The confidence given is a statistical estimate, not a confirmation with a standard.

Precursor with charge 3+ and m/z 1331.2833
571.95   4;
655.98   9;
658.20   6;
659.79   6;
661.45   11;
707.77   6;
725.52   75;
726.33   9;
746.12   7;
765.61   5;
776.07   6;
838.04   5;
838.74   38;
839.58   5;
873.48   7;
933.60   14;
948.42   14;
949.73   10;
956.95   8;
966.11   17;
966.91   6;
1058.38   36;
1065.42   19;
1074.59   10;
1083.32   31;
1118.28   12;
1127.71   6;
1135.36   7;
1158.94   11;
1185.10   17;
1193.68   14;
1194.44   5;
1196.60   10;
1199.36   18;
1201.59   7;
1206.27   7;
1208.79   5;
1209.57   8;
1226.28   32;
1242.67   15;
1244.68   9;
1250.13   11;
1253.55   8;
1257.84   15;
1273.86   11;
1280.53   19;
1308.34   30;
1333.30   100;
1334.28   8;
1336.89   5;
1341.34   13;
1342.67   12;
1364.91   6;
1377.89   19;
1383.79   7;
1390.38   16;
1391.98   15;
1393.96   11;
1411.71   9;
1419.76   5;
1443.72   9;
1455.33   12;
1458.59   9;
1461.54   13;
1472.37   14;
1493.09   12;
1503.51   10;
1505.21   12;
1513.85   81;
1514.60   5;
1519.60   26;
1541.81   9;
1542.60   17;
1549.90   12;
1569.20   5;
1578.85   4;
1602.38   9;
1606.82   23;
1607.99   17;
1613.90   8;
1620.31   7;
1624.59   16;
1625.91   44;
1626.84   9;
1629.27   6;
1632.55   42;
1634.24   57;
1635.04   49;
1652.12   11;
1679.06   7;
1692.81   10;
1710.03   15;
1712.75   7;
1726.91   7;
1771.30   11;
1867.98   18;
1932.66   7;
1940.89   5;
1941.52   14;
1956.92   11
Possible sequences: unidentified

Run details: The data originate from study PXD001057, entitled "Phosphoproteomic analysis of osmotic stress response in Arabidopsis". The sample is from Arabidopsis thaliana. These spectra were measured on LTQ Orbitrap. Expect fragment mass errors of up to 0.5 m/z.